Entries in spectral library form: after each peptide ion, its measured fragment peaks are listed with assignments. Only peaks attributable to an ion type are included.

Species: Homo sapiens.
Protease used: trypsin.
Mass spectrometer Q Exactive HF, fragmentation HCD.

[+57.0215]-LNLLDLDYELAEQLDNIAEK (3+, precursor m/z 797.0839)
* 171.113|23 (b1)
* 276.157|21 (y2)
* 285.156|66 (b2)
* 347.194|41 (y3)
* 398.236|69 (b3)
* 574.312|37 (y5)
* 609.318|20 (b5-17)
* 626.349|76 (b5)
* 689.357|58 (y6)
* 802.430|64 (y7)
* 854.463|100 (b7)
* 913.460|27 (y8-17)
* 1017.522|19 (b8)
* 1041.508|30 (y9-18)
* 1130.590|96 (y10)
* 1146.587|47 (b9)
* 1330.690|25 (b11)
Conf.: 85%

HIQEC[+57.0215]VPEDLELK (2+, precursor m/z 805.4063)
* 129.103|27 (y1-18)
* 130.087|16 (y1-17)
* 147.114|30 (y1)
* 199.109|11 (internal PE-28)
* 223.157|100 (a2)
* 227.104|21 (internal PE)
* 242.151|4 (internal IQ)
* 251.152|69 (b2)
* 260.198|28 (y2)
* 342.130|22 (internal PED)
* 358.163|4 (internal EDL)
* 361.199|23 (b3-18)
* 379.214|7 (b3)
* 389.247|5 (y3)
* 455.217|7 (internal PEDL)
* 502.329|15 (y4)
* 508.256|10 (b4)
* 517.213|6 (internal QEC[+57.0215]V)
* 584.259|17 (internal PEDLE)
* 617.361|7 (y5)
* 668.290|12 (b5)
* 697.340|7 (internal PEDLEL)
* 739.360|9 (a6)
* 767.356|36 (b6)
* 796.400|7 (prec-18^2)
* 825.426|4 (y7-18)
* 843.452|45 (y7)
* 942.505|6 (y8)
* 1102.541|7 (y9)
* 1108.486|13 (b9)
* 1221.574|5 (b10)
* 1231.592|9 (y10)
* 1341.670|6 (y11-18)
* 1342.627|17 (y11-17)
* 1350.607|10 (b11)
* 1359.654|17 (y11)
* 1472.718|5 (y12)
Conf.: 99%